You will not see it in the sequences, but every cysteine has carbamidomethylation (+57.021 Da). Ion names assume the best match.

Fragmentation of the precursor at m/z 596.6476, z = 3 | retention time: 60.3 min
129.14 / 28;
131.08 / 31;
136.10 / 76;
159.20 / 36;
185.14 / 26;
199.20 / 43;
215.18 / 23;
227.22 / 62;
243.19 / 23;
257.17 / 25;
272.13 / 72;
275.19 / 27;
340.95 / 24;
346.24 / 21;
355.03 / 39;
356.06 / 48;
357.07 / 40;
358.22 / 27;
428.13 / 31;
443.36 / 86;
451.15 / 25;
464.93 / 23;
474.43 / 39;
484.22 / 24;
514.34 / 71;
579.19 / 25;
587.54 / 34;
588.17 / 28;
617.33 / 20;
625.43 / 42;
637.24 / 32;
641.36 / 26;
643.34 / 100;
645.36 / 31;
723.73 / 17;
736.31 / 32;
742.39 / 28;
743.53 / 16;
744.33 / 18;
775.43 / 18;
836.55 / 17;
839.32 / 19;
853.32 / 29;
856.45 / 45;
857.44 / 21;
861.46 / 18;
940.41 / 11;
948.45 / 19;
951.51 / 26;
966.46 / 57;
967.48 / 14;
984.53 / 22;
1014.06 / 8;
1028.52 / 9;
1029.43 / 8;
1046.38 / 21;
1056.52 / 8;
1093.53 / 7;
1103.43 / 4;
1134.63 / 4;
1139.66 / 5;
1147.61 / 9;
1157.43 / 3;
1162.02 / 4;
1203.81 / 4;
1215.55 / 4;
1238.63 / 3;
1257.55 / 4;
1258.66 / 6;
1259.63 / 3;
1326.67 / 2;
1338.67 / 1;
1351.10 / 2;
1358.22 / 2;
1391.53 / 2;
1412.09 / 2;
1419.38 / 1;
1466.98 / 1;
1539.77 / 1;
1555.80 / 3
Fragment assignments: 275.19 (y2+), 346.24 (y3+), 443.36 (y4+), 514.34 (y5+), 643.34 (y6+), 742.39 (y7+), 856.45 (y8+), 984.53 (y9+), 1147.61 (y10+), 159.20 (b2+), 272.13 (b3+), 641.36 (b6+), 1046.38 (b9+), 129.14 (y1-H2O+), 1258.66 (y11-NH3+), 1028.52 (b9-H2O+), 131.08 (a2+), 257.17 (y2-H2O+ or b5++), 484.22 (y9-NH3++ or y9-H2O++), 136.10 (immonium Y), 743.53 (y7+ isotope), 857.44 (y8+ isotope), 1029.43 (b9-H2O+ isotope), 1259.63 (y11-NH3+ isotope)
Proposed peptide: SALIQQYQNVEAPAQK
Est. probability: 99%
Modifications: none | Matched intensity: 43% | Bond coverage: 11 of 15 | Source protein: Apolipoprotein B-100 (apoba, A0A8N7T7N7) | Residues: 529-544 | Organism: Danio rerio | Precursor neutral mass: 1786.921 Da | Order taken from the database: S1-A2, I4-Q6, Q15-K16

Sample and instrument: The sample was sourced from Danio rerio. The sample: material: extracellular vesicles. Enzyme used for proteolysis: trypsin. Instrument: LTQ Orbitrap (fragmentation by HCD). Fragments were measured at unit resolution, so match them within 0.5 m/z.